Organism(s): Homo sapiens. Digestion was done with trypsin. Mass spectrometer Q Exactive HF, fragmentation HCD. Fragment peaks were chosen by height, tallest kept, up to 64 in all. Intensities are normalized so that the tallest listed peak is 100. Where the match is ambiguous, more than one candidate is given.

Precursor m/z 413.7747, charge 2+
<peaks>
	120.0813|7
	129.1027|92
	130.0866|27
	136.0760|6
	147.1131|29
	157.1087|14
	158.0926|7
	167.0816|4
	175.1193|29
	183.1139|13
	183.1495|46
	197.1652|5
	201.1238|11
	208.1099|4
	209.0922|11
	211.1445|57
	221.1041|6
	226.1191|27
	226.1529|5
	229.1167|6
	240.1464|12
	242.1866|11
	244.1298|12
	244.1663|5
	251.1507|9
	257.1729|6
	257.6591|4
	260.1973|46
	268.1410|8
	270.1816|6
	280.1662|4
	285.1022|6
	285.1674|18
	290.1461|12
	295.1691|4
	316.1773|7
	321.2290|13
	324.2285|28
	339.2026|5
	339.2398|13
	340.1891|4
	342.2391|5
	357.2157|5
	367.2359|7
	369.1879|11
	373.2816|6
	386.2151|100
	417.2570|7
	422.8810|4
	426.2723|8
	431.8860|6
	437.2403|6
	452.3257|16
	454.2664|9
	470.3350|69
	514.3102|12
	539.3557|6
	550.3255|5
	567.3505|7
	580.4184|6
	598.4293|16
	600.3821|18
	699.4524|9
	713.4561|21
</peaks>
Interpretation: IDKPILK
Reliability: 0.75
Also possible: DIKPIIK (0.10)
Different peptides fit this precursor.
Peak annotations (best match):
147.1131: y1
260.1973: y2
373.2816: y3
470.3350: y4
598.4293: y5
713.4561: y6
229.1167: b2
357.2157: b3
454.2664: b4
567.3505: b5
129.1027: y1-18
130.0866: y1-17
242.1866: y2-18
452.3257: y4-18
339.2026: b3-18
340.1891: b3-17
437.2403: b4-17
550.3255: b5-17
201.1238: a2
426.2723: a4
539.3557: a5
324.2285: PIL internal
339.2398: KPI internal